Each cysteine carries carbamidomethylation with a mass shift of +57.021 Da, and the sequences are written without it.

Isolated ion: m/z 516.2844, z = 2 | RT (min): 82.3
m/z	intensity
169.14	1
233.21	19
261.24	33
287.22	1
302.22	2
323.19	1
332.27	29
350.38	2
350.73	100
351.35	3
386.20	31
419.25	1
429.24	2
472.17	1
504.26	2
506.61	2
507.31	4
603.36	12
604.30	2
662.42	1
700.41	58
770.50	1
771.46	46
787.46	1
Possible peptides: {"FLAPPSPFR": "99%"}
Chemical formula: C51H74N12O11
Calculated mass: 1030.5600 Da
Mass error: -5.6 ppm
Explained intensity: 95%
Cleavages seen: 4 of 8
Protein: PDZ domain-containing protein (AB1Y20_008294, A0AB34ITX8)
Protein's organism: Prymnesium parvum
Observed mass: 1030.554 Da
Peaks accounted for: 350.73 [y6++] | 700.41 [y6] | 771.46 [y7] | 261.24 [b2] | 386.20 [y7++] | 332.27 [b3] | 233.21 [a2] | 603.36 [y5] | 507.31 [parent-H2O++] | 429.24 [b4] | 604.30 [y5 isotope] | 419.25 [y3]

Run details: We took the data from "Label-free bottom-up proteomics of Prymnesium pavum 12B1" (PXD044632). Sample: Prymnesium parvum. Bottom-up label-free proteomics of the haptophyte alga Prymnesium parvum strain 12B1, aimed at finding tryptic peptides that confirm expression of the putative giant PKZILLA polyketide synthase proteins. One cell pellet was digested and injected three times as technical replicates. Experimental condition: strain: 12B1; material: lyophilized cell pellet; extract: tryptic peptides (urea/SDS lysate). Protease for the digest: trypsin. Note that the data were acquired on Orbitrap Fusion with CID fragmentation. Low-resolution MS/MS; allow 0.5 m/z on fragment masses.